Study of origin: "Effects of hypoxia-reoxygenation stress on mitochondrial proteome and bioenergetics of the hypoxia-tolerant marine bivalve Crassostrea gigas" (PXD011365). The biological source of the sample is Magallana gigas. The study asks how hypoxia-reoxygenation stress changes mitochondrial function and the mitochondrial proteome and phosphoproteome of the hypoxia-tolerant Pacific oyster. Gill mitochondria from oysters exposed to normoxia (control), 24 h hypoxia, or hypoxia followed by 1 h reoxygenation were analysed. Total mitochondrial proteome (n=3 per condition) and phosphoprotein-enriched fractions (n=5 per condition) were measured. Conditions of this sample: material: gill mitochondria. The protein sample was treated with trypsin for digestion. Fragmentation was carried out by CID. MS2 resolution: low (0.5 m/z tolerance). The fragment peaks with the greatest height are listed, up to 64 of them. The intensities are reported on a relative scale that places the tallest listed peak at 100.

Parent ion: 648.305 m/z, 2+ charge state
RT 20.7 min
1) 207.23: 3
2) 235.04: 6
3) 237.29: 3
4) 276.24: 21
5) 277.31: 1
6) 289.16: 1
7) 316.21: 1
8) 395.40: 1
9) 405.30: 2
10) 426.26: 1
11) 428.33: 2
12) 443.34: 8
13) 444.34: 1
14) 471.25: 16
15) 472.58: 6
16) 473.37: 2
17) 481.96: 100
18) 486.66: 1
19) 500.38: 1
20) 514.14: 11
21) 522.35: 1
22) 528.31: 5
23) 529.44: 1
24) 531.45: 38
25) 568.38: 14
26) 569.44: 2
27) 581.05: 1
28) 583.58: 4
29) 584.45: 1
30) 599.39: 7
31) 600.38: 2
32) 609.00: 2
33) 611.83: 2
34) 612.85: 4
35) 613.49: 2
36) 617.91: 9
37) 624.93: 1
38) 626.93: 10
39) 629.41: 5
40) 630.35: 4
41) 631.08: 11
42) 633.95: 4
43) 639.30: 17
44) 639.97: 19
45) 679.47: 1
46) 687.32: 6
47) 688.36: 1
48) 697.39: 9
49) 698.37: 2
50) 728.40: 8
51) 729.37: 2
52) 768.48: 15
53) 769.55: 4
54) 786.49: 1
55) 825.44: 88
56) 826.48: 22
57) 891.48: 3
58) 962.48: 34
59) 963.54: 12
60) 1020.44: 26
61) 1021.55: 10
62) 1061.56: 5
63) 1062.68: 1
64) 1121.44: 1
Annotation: 276.24 = y2 +TR, 405.30 = y3 +E, 568.38 = y4 +Y, 697.39 = y5 +E, 768.48 = y6 +A, 825.44 = y7 +G, 962.48 = y8 +H, 481.96 = y8++, 1061.56 = y9 +V, 531.45 = y9++, 612.85 = y10++ +Y, 235.04 = b2 +AY, 471.25 = b4 +VH, 528.31 = b5 +G, 599.39 = b6 +A, 728.40 = b7 +E, 891.48 = b8 +Y, 1020.44 = b9 +E, 207.23 = a2, 443.34 = a4, 639.30 = prec-H2O++, 529.44 = b5 isotope, 569.44 = y4 isotope, 600.38 = b6 isotope, 698.37 = y5 isotope, 729.37 = b7 isotope, 769.55 = y6 isotope, 826.48 = y7 isotope, 963.54 = y8 isotope, 1021.55 = b9 isotope, 1062.68 = y9 isotope
Possible sequences:
1) AYVHGAEYETR	very strong
Calculated mass: 1294.5942 Da | Matched intensity: 80% | Bond coverage: 9 of 10 | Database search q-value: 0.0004 | Protein: Short-chain collagen C4 (A0A8W8IHG7) | Neutral mass: 1294.595 Da | Residues whose order the peaks leave open: T10-R11